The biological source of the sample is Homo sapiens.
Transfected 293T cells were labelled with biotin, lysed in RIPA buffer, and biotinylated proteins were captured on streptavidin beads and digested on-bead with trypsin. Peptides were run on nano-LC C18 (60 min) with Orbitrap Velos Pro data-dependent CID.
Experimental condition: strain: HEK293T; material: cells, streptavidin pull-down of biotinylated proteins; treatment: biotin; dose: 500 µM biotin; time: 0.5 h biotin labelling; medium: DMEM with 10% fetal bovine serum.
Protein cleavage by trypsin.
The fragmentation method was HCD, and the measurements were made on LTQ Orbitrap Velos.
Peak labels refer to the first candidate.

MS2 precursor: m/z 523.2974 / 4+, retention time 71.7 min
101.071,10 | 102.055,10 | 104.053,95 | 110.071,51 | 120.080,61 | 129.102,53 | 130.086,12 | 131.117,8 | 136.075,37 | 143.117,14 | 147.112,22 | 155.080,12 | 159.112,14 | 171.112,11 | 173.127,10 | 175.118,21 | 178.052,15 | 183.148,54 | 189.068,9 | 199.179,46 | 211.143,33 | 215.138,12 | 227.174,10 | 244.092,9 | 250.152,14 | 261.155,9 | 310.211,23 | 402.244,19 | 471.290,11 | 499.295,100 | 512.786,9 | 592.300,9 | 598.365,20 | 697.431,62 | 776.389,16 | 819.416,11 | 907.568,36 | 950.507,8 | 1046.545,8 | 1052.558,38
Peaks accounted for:
175.118	y1
402.244	y4
499.295	y5
250.152	y5++
598.365	y6
697.431	y7
907.568	y9
189.068	b2
1046.545	b9
592.300	b10++
143.117	int GI-CO
155.080	int PG
171.112	int GI
183.148	int PL-CO
211.143	int PL
215.138	int IT
310.211	int PIV
104.053	imm M
110.071	imm H
136.075	imm Y
Sequences that fit:
* MGITPLRNYHPIVVPGLGR 90%
PTMs: none
Formula: C95H156N28O23S
Calculated mass: 2089.1619 Da
Intensity explained: 63%
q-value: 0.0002
Protein: General transcription factor 3C polypeptide 1 (GTF3C1, Q12789)
Species: Homo sapiens